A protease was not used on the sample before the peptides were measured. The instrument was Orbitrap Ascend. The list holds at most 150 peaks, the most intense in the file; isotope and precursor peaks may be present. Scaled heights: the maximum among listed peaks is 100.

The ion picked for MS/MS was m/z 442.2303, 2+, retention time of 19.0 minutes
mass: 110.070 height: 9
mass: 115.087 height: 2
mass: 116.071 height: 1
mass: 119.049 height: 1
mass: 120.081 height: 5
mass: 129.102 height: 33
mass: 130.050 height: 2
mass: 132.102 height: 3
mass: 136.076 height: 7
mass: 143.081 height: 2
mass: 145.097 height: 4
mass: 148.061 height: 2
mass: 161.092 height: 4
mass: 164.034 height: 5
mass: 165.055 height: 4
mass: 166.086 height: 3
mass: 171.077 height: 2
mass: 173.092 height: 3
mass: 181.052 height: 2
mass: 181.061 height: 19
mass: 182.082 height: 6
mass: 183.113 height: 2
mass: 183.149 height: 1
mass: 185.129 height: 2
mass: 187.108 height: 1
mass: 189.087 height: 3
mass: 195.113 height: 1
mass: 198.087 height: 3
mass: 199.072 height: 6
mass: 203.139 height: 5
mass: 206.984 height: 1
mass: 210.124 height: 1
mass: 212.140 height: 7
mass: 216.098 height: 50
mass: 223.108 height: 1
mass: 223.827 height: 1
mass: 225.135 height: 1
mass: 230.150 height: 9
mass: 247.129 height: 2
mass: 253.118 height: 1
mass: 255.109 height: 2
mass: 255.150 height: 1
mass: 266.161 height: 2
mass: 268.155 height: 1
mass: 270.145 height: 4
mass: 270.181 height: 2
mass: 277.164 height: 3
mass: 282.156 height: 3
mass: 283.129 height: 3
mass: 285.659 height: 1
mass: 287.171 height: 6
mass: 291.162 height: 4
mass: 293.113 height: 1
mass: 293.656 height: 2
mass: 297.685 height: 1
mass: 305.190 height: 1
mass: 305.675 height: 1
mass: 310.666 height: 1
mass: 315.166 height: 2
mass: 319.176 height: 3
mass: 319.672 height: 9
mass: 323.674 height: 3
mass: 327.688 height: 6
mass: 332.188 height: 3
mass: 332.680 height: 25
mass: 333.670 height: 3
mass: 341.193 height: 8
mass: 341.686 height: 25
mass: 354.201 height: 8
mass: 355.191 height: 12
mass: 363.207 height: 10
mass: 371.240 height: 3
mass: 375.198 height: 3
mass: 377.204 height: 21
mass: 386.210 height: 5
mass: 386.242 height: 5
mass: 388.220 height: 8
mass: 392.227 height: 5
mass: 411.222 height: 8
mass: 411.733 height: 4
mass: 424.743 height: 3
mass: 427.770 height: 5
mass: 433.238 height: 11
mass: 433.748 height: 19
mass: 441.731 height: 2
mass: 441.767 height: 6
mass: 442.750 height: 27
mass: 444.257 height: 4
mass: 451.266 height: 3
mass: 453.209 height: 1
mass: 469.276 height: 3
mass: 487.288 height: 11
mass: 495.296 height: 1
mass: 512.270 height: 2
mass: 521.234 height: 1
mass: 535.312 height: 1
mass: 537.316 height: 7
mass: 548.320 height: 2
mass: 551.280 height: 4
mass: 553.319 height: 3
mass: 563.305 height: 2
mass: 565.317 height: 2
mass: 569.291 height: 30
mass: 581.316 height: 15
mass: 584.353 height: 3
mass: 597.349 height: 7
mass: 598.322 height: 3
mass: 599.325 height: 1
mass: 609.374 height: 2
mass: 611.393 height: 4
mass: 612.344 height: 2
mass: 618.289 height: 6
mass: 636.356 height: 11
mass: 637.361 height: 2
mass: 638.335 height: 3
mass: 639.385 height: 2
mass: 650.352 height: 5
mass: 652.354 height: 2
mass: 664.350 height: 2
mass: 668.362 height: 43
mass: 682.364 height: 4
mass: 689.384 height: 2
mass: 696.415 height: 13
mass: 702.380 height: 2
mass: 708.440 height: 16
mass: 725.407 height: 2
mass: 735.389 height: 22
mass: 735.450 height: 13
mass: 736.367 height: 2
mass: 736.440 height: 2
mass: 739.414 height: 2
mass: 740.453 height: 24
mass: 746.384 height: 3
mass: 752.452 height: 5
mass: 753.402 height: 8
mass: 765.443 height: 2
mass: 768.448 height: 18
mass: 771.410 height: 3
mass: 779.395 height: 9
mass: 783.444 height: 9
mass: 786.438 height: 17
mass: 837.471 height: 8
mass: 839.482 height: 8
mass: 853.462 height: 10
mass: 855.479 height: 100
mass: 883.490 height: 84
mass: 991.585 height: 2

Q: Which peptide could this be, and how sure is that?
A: SQVGTKTY (prob. 99%)

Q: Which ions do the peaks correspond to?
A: 182.082 [y1], 283.129 [y2], 411.222 [y3], 512.270 [y4], 569.291 [y5], 668.362 [y6], 216.098 [b2], 315.166 [b3], 702.380 [b7], 551.280 [y5-18], 650.352 [y6-18], 779.395 [y7-17], 198.087 [b2-18], 199.072 [b2-17], 287.171 [a3], 136.076 [imm(Y)]

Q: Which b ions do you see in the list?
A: b2, b3 and b7.

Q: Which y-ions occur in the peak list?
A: y1, y2, y3, y4, y5 and y6.

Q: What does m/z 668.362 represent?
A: Peak at m/z 668.362, assigned y6: the last 6 residues (VGTKTY), charge 1+.

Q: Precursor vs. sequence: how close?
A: The computed m/z is 442.2296; the error is therefore +1.5 ppm.